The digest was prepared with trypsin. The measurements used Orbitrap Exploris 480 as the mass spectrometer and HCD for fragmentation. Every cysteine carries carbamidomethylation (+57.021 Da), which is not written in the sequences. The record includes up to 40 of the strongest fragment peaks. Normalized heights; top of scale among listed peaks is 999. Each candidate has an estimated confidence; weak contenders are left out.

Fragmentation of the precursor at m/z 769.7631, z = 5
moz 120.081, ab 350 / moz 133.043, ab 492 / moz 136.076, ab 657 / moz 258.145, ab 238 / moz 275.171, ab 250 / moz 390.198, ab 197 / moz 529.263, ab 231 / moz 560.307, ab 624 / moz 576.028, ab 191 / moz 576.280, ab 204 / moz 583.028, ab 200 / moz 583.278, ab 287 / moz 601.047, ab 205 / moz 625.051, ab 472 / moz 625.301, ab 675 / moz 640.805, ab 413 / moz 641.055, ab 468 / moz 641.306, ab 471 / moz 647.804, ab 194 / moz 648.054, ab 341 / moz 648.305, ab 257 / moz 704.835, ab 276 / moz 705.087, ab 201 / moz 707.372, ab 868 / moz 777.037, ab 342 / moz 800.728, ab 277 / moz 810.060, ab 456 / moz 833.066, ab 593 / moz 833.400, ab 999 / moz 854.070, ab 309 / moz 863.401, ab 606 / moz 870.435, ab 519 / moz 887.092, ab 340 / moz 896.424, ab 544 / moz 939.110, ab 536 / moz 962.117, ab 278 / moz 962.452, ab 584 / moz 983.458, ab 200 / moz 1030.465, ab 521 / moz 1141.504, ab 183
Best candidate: VCLERQRDAVLMPCRHFCVCVQCYFGLDQK
Probability: 90%
Not ruled out: none close
Mods: only the fixed ones
Calculated mass: 3843.7711 Da
Backbone bonds with an ion: 11 of 29
Observed mass: 3843.779 Da
Order not shown by the fragments: V1-D8, A9-C18, G26-L27, Q29-K30
Labelled peaks:
120.081	immonium F
133.043	immonium C(cam)
136.076	immonium Y
258.145	y2-NH3
275.171	y2
390.198	y3
529.263	b8++
560.307	y5
641.306	b5-NH3
707.372	y6
777.037	b18+++
810.060	b19+++
863.401	b20+++
870.435	y7
896.424	b21+++
939.110	b22+++
1030.465	y8
1141.504	y9-NH3